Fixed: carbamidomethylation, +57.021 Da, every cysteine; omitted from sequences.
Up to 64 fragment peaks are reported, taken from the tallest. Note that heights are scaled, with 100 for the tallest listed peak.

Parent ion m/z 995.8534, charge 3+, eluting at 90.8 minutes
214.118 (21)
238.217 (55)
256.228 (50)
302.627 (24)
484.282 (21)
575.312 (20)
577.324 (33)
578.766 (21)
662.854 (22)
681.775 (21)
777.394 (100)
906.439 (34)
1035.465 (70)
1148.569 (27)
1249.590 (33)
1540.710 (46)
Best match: SITQLLFETSLLVSGFTIEEPASFAER (0.60)
Measured neutral mass: 2984.538 Da
Ion assignments:
214.118 (21) "unassigned"
238.217 (55) "unassigned"
256.228 (50) "unassigned"
302.627 (24) "unassigned"
484.282 (21) "unassigned"
575.312 (20) "unassigned"
577.324 (33) "unassigned"
578.766 (21) "unassigned"
662.854 (22) "unassigned"
681.775 (21) "unassigned"
777.394 (100) "y7"
906.439 (34) "y8"
1035.465 (70) "y9"
1148.569 (27) "y10"
1249.590 (33) "y11"
1540.710 (46) "y14"

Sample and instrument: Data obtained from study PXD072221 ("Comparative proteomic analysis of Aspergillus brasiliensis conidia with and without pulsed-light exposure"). The sample comes from Aspergillus brasiliensis CBS 101740. Sample details: strain: CBS 101740; material: conidia; treatment: untreated control; dose: 0 J/cm2. Proteins were subjected to digestion with trypsin. Acquisition instrument: Q Exactive HF.